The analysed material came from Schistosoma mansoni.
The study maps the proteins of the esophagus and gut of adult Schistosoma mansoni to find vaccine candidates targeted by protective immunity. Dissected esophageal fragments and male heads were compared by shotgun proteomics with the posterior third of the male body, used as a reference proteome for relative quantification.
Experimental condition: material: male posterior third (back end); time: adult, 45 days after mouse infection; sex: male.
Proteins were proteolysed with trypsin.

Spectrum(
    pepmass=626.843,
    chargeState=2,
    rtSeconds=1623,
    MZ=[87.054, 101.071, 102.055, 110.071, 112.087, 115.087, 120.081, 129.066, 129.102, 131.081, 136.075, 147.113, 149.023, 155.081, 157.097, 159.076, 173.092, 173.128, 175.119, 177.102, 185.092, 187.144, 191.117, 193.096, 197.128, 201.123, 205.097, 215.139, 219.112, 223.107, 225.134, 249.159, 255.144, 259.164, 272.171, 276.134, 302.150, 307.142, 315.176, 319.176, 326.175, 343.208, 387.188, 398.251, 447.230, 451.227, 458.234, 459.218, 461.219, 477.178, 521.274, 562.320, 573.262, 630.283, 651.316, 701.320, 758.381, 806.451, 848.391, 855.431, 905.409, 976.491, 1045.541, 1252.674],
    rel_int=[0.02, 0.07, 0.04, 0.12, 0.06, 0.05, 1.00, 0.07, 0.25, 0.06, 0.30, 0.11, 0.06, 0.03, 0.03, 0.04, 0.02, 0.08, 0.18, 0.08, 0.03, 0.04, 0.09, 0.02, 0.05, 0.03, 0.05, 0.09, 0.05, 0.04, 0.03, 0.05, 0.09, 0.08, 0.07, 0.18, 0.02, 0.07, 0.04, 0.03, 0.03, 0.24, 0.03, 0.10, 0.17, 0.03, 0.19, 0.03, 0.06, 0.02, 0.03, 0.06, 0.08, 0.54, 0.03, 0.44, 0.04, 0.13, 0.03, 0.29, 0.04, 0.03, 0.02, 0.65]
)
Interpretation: AGLRPPVDGSQR - fairly confident, 90%
Mods: none; Elemental formula: C52H89N19O17; Explained intensity: 25%; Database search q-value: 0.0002; Observed mass: 1251.671 Da; Order not fixed by the main ion series: A1-G2, L3-R4, P6-D8, G9-Q11
Matched peaks: 101.07 a(2); 112.09 immonium R-17; 129.07 b(2); 175.12 y(1); 398.25 b(4); 447.23 y(4); 758.38 y(7); 806.45 b(8); 855.43 y(8); 1252.67 precursor